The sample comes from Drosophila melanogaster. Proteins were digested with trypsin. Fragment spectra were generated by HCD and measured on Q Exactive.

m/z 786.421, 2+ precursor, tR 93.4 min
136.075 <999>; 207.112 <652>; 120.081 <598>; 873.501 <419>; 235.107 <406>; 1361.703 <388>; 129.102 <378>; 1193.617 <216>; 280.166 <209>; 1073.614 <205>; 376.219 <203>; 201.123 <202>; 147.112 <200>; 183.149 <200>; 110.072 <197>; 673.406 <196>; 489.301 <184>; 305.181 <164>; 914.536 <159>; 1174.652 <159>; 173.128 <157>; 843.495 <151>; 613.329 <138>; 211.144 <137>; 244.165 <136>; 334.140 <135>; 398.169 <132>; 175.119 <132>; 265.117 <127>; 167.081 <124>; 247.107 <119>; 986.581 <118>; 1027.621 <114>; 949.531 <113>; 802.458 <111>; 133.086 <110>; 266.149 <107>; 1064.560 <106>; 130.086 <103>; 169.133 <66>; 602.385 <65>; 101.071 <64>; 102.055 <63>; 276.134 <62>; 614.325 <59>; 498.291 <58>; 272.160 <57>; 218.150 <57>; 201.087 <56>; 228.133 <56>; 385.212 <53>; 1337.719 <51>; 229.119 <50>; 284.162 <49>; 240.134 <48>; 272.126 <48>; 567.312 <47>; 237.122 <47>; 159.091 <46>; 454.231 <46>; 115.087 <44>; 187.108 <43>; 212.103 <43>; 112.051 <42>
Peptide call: SFYTSIAEALLASAK 99%
Elemental formula: C72H114N16O23 | Calculated monoisotopic mass: 1570.8243 Da | Explained intensity: 59% | Bond coverage: 12 of 14 | From protein: E3 ubiquitin-protein ligase hyd (hyd, P51592) | Protein positions: 2399-2413 | Organism: Drosophila melanogaster | Residues whose order the peaks leave open: S1-F2, E8-A9
Peaks accounted for: {"y(1)": 147.112, "y(2)": 218.150, "y(3)": 305.181, "y(4)": 376.219, "y(5)": 489.301, "y(6)": 602.385, "y(8)": 802.458, "y(9)": 873.501, "y(10)": 986.581, "y(11)": 1073.614, "y(12)": 1174.652, "y(13)": 1337.719, "b(2)": 235.107, "b(3)": 398.169, "y(1)-H2O": 129.102, "y(1)-NH3": 130.086, "y(2)-NH3": 201.123, "a(2)": 207.112, "internal AE": 201.087, "internal YT-CO": 237.122, "internal YT-H2O": 247.107, "internal YT": 265.117, "internal SIA": 272.160, "E immonium": 102.055, "F immonium": 120.081, "Y immonium": 136.075}